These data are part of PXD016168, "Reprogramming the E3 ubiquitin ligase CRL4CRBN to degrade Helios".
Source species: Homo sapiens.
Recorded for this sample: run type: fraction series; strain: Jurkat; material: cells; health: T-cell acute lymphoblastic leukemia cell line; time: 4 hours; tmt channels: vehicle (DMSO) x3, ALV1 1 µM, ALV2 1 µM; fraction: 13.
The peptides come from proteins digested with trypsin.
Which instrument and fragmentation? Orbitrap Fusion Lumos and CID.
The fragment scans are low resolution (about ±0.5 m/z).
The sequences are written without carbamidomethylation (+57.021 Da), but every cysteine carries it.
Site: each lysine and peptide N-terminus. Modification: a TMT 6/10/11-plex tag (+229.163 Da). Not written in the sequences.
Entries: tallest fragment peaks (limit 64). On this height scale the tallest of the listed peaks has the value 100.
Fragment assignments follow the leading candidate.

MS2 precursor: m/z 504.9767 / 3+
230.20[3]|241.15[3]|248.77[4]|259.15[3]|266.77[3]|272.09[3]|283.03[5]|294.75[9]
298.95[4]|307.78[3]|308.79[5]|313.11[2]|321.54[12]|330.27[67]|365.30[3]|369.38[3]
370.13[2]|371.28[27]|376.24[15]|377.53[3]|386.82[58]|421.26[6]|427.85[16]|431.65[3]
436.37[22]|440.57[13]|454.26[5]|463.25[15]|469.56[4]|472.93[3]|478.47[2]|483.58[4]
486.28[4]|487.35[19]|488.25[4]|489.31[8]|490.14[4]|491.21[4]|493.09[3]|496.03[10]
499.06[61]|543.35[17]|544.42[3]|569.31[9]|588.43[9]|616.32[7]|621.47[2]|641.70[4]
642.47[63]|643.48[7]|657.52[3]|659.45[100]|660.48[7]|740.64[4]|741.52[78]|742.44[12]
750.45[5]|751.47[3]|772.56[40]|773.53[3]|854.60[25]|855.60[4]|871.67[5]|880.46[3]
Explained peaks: y1 +K (376.24), y3 +HE (642.47), y4 +V (741.52), y4^2 (371.28), y5 +I (854.60), y5^2 (427.85), y6^2 +A (463.25), b3 +AVS (487.35), b4 +T (588.43), b4^2 (294.75), b5 +A (659.45), b5^2 (330.27), b6 +I (772.56), b6^2 (386.82), b7 +V (871.67), b7^2 (436.37), b9^2 +HE (569.31), b8-H2O^2 (496.03), b5-H2O^2 or y3^2 (321.54), precursor-H2O^3 (499.06), b3 13C (488.25), y3 13C (643.48), b5 13C (660.48), y4 13C (742.44), b6 13C (773.53), y5 13C (855.60)
Possible sequences: {"AVSTAIVHEK": 0.50, "AVSTIAVHEK": 0.25}
The peaks leave doubt about the order of one residue pair.
Precursor neutral mass: 1511.908 Da